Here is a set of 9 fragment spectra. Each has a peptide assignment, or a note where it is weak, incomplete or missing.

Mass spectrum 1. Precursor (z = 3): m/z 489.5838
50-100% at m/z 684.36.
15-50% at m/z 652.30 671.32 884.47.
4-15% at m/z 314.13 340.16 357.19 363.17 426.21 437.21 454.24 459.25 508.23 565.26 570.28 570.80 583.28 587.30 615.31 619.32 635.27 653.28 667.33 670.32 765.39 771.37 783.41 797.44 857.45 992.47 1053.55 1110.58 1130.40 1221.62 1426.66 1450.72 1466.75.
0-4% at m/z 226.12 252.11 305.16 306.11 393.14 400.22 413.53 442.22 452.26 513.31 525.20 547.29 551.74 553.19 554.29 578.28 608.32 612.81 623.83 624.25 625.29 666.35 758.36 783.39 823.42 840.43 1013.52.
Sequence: KNNPESLPQHFR (prob. 99%)
Modified residues: none; Chemical formula: C64H99N21O19; Error: -8.9 ppm; From protein: LIM domain and actin-binding protein 1 (Lima1, Q9ERG0)
Peaks accounted for: 226.12 b2-NH3, 305.16 y2-NH3, 314.13 internal PES, 340.16 b3-NH3, 357.19 b3, 437.21 b4-NH3, 442.22 y3-NH3, 454.24 b4, 459.25 y3, 547.29 y9-NH3^2, 570.28 y4-NH3, 583.28 b5, 587.30 y4, 612.81 y10^2, 652.30 b6-H2O, 653.28 b6-NH3, 667.33 y5-NH3, 670.32 b6, 684.36 y5, 765.39 b7-H2O, 783.41 b7, 797.44 y6, 884.47 y7, 1013.52 y8, 1110.58 y9, 1466.75 parent

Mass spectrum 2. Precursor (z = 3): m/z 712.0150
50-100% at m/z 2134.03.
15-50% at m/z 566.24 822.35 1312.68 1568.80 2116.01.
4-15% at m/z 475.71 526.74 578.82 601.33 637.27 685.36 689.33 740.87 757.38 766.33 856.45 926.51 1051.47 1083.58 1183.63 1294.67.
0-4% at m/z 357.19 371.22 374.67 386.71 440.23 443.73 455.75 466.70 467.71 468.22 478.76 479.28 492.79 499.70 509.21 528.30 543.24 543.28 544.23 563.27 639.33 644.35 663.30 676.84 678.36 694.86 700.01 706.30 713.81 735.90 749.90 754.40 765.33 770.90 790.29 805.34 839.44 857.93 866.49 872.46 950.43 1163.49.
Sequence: KDGNKVDVVGATQGQAGSC(+57.02)SR (prob. 90%)
Modified residues: carbamidomethylation on C19; Chemical formula: C84H144N30O33S; Error: -0.1 ppm; From protein: Eukaryotic translation initiation factor 4B (Eif4b, Q8BGD9)
Peaks accounted for: 466.70 y9-H2O^2, 475.71 y9^2, 509.21 y4, 566.24 y5, 637.27 y6, 676.84 b14-NH3^2, 685.36 b14^2, 689.33 y14^2, 740.87 b15-NH3^2, 757.38 b7, 765.33 y7, 805.34 y8-NH3, 822.35 y8, 839.44 b8-NH3, 856.45 b8, 1051.47 y10, 1083.58 b11, 1294.67 b13-H2O, 1312.68 b13, 1568.80 b16, 2134.03 parent

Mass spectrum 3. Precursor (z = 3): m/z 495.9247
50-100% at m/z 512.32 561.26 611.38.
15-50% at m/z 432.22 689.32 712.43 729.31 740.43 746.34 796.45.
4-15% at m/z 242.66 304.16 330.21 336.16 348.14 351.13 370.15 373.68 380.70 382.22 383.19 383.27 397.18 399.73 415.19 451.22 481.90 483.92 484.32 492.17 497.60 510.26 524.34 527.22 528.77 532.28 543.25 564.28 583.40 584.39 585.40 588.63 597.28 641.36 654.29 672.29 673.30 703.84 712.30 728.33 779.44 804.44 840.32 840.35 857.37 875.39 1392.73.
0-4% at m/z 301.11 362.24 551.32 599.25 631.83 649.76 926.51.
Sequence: LRLEVEGQEQER (prob. 99%)
Modified residues: none; Chemical formula: C61H104N20O23; Error: -4.1 ppm; From protein: Caldesmon 1 (Cald1, E9QA15)
Peaks accounted for: 304.16 y2, 336.16 y5-H2O^2, 373.68 y6^2, 383.27 b3, 415.19 y3-NH3, 432.22 y3, 484.32 a4, 512.32 b4, 543.25 y4-H2O, 561.26 y4, 611.38 b5, 672.29 y5-NH3, 689.32 y5, 712.43 a6, 728.33 y6-H2O, 729.31 y6-NH3, 740.43 b6, 746.34 y6, 779.44 b7-H2O, 857.37 y7-H2O, 875.39 y7

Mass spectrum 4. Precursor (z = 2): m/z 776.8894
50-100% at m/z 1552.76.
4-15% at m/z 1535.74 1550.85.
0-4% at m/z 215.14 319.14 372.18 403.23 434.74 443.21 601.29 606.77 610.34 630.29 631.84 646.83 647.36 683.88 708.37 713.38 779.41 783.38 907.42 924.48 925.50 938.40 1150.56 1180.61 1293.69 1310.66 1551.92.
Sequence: LEEAWGDHLVQQK (prob. 90%)
Modified residues: none; Chemical formula: C69H105N19O22; Error: -2.5 ppm; From protein: Intraflagellar transport protein 172 homolog (Ift172, Q6VH22)
Peaks accounted for: 215.14 a2, 372.18 b3, 403.23 y3, 443.21 b4, 646.83 y11-H2O^2, 924.48 y8, 938.40 b8, 1150.56 b10, 1310.66 y11

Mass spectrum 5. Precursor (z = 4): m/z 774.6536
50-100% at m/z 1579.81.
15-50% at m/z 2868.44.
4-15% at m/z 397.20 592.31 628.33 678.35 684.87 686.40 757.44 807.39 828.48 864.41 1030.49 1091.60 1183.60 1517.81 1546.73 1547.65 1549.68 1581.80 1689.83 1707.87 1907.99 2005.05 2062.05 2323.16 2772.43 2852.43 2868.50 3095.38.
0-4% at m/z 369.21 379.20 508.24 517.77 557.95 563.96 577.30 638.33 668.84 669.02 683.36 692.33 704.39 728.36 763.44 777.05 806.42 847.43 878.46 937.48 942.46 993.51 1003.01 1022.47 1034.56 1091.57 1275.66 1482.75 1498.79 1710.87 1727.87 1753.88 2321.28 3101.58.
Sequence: VKPPPSPTTEGPSLQPDLAPEEAAGTQRPK (prob. 90%)
Modified residues: none; Chemical formula: C135H219N37O46; Error: -2.6 ppm; From protein: PALM2-AKAP2 fusion protein (Pakap, O54931)
Peaks accounted for: 379.20 internal PPPS, 577.30 internal PPPSPT, 592.31 y11^2, 638.33 b13^2, 669.02 y19^3, 686.40 y6, 757.44 y7, 828.48 y8, 1003.01 y19^2, 1034.56 b10, 1091.57 b11, 1183.60 y11, 1275.66 b13, 1482.75 y14, 1498.79 y29^2, 1579.81 y15, 1689.83 y16-H2O, 1707.87 y16, 1710.87 b17-H2O, 1907.99 y18, 2005.05 y19, 2062.05 y20, 2852.43 b28, 2868.44 y28

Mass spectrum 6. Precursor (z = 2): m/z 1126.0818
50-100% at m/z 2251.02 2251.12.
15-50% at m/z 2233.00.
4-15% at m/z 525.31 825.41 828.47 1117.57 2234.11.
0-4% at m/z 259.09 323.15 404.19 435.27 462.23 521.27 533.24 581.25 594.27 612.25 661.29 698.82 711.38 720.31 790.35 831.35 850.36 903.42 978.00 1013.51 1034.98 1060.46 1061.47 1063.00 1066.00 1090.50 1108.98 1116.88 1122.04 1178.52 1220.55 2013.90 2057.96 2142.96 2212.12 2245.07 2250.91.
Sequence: NPSLLGQDPSPETSPPIC(+57.02)TLK (prob. 60%) or something else (prob. 40%)
Peaks accounted for: 521.27 y4, 525.31 b5, 825.41 b8, 828.47 y7, 1117.57 parent-NH3^2, 2251.12 parent

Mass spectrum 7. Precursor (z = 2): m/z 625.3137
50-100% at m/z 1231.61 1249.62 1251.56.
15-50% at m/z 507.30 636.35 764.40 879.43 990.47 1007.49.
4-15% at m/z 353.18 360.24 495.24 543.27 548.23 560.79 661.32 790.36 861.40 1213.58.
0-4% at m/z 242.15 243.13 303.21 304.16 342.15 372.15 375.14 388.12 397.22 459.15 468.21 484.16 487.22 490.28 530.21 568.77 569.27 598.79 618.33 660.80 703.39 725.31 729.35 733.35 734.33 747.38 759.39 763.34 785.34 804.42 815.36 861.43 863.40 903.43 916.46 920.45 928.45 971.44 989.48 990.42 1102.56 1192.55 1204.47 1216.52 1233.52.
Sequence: ELQDQEFGKR (prob. 99%)
Modified residues: none; Chemical formula: C53H84N16O19; Error: +2.4 ppm; From protein: 182 kDa tankyrase-1-binding protein (Tnks1bp1, P58871)
Peaks accounted for: 243.13 b2, 303.21 y2, 353.18 b3-H2O, 360.24 y3, 372.15 internal QDQ, 468.21 b4-H2O, 490.28 y4-NH3, 507.30 y4, 560.79 y9^2, 618.33 y5-H2O, 636.35 y5, 725.31 b6-H2O, 747.38 y6-NH3, 764.40 y6, 879.43 y7, 989.48 y8-H2O, 990.47 y8-NH3, 1007.49 y8, 1102.56 y9-H2O, 1249.62 parent

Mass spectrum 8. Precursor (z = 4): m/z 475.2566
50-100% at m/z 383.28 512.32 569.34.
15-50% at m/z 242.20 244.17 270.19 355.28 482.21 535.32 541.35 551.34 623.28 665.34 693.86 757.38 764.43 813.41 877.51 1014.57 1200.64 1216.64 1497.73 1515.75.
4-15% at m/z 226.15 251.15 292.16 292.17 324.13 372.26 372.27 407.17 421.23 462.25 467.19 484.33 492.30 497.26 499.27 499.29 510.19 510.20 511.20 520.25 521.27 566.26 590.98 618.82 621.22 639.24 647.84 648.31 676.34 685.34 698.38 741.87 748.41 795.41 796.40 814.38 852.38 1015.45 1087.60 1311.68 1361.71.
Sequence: RLLEGEDAHLTQYKPK (prob. 99%)
Modified residues: none; Chemical formula: C84H136N24O26; Error: -4.5 ppm; From protein: Keratin, type I cytoskeletal 17 (Krt17, Q9QWL7)
Peaks accounted for: 226.15 y2-H2O, 242.20 a2, 244.17 y2, 251.15 internal HL, 270.19 b2, 324.13 internal DAH, 355.28 a3, 372.26 y3, 383.28 b3, 484.33 a4, 499.27 y8-NH3^2, 512.32 b4, 521.27 internal TQYK, 535.32 y4, 541.35 a5, 551.34 b5-H2O, 569.34 b5, 665.34 y11^2, 685.34 y12-NH3^2, 693.86 y12^2, 698.38 b6, 764.43 y6, 795.41 b7-H2O, 796.40 b7-NH3, 813.41 b7, 877.51 y7, 1014.57 y8, 1200.64 y10, 1311.68 y11-H2O, 1497.73 y13-H2O, 1515.75 y13

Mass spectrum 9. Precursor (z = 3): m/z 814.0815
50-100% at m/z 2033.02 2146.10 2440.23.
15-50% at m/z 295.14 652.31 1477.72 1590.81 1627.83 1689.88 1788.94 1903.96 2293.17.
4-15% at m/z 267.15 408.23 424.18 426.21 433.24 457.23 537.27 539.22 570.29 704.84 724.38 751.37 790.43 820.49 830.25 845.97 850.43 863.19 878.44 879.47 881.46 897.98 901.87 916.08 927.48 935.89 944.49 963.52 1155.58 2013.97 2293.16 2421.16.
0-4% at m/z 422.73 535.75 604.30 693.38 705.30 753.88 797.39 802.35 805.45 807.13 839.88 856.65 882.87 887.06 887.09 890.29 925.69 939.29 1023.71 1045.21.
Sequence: FFIEDVVLANHPNLFNPDNPK (prob. 99%)
Modified residues: none; Chemical formula: C114H166N28O32; Error: +0.2 ppm; From protein: Double-strand break repair protein MRE11 (Mre11, Q61216)
Peaks accounted for: 267.15 a2, 295.14 b2, 408.23 b3, 424.18 internal PDNP, 457.23 internal IEDV, 537.27 b4, 570.29 y5, 652.31 b5, 751.37 b6, 850.43 b7, 927.48 b16-NH3^2, 944.49 y8, 963.52 b8, 1155.58 y10, 1477.72 y13, 1590.81 y14, 1689.88 y15, 1788.94 y16, 1903.96 y17, 2033.02 y18, 2146.10 y19, 2293.16 y20, 2440.23 parent

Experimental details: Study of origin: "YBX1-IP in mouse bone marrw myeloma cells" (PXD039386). Biological source: Mus musculus. Cell lysis, YBX1 immunoprecipitation, SDS-PAGE, in-gel reduction (DTT), alkylation (iodoacetamide) and trypsin digestion, peptide extraction with acetonitrile/formic acid; LC-MS/MS on Q Exactive HF. Sample conditions: material: bone marrow myeloma cells; treatment: immunoprecipitation with anti-YBX1 antibody; extract: YBX1 immunoprecipitate, in-gel trypsin digest. Proteolysis: trypsin. The instrument was Q Exactive HF, and the fragmentation method was CID.